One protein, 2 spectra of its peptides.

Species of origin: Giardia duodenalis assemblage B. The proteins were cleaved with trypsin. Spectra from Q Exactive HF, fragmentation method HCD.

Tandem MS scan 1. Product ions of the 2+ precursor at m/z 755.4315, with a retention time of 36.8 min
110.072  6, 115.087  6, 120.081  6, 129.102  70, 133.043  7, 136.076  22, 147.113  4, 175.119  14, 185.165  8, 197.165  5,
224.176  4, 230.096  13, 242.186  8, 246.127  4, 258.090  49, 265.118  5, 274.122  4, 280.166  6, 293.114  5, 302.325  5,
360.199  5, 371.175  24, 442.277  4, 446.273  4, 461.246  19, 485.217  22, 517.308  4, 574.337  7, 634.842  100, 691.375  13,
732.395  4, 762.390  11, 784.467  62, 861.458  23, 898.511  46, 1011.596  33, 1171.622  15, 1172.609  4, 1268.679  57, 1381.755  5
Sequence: KLPC[+57.0215]INPLITGQR
Confidence: 0.99
Matched peaks: 133.043 -> immonium C(cam), 175.119 -> y1+, 224.176 -> b2-H2O+, 230.096 -> int(PC[+57.0215]-CO), 242.186 -> b2+, 246.127 -> int(C[+57.0215]I-CO), 258.090 -> int(PC[+57.0215]), 274.122 -> int(C[+57.0215]I), 360.199 -> y3+, 371.175 -> int(LPC[+57.0215]), 461.246 -> y4+, 485.217 -> int(PC[+57.0215]IN), 574.337 -> y5+, 634.842 -> y11++, 784.467 -> y7+, 898.511 -> y8+, 1011.596 -> y9+, 1171.622 -> y10+, 1268.679 -> y11+, 1381.755 -> y12+

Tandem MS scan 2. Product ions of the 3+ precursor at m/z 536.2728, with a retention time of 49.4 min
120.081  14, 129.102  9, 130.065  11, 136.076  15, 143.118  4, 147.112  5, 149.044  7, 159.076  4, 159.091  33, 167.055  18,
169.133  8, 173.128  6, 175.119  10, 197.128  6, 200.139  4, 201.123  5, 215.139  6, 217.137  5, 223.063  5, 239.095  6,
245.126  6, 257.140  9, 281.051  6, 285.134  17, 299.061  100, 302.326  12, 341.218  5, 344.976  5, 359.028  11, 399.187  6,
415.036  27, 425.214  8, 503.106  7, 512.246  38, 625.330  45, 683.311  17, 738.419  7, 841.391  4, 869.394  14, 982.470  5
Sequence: HFPSVDWLISYSR
Confidence: 0.99
Matched peaks: 120.081 -> immonium F, 136.076 -> immonium Y, 159.091 -> immonium W, 173.128 -> int(IS-CO), 175.119 -> y1+, 201.123 -> int(IS), 245.126 -> y2-NH3+, 257.140 -> a2+, 285.134 -> b2+, 399.187 -> int(PSVD), 425.214 -> y3+, 512.246 -> y4+, 625.330 -> y5+, 683.311 -> b6+, 738.419 -> y6+, 869.394 -> b7+, 982.470 -> b8+

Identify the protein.
H(+)-transporting two-sector ATPase (QR46_3906, A0A132NQY7).

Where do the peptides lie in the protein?
KLPCINPLITGQR (244-256), HFPSVDWLISYSR (509-521).

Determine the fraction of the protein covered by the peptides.
Together they cover 26 out of 674 residues (4%).